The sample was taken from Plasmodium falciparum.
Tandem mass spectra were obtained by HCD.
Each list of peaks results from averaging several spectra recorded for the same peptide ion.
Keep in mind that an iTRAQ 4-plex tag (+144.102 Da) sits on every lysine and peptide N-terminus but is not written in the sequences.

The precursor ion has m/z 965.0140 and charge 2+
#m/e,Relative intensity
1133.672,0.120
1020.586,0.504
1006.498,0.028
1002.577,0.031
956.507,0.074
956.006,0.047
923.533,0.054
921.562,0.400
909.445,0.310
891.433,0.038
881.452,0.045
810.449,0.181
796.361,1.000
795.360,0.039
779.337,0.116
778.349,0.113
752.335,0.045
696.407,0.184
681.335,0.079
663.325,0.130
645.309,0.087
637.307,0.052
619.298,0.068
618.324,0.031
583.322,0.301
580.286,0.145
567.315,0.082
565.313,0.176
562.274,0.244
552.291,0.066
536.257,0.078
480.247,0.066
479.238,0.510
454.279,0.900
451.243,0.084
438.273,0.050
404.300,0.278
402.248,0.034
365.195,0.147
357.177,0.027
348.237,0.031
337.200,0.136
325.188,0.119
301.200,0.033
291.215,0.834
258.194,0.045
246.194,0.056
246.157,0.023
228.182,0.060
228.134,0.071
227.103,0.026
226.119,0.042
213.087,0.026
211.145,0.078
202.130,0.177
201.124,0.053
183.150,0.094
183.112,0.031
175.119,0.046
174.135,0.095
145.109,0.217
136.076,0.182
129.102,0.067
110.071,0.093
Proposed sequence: GYNTTDLPLNLEYK
Assignment confidence: near certain, 99%
Other contenders: n/a
Chemical formula: C82[13C]6H137N19[15N]2O27 | Calculated mass: 1928.0135 Da | Share of listed intensity explained: 82% | Backbone bonds with an ion: 13 of 13
Interpreted peaks:
y1 291.215
y2 454.279
y3 583.322
y4 696.407
y5 810.449
y6 923.533
y7 1020.586
y8 1133.672
b1 202.130
b2 365.195
b3 479.238
b4 580.286
b5 681.335
b6 796.361
b7 909.445
b8 1006.498
y3-H2O 565.313
y7-H2O 1002.577
b4-H2O 562.274
b5-H2O 663.325
b6-H2O 778.349
b6-NH3 779.337
b7-H2O 891.433
a1 174.135
a2 337.200
a3 451.243
a4 552.291
a7 881.452
parent-H2O^2 956.006
parent-NH3^2 956.507
int LP-CO 183.150
int LP 211.145
int LN 228.134
int PLN 325.188
int NLE 357.177
int LPLN 438.273
int PLNLE 567.315
immonium Y 136.076
whole tag 145.109
b3 13C 480.247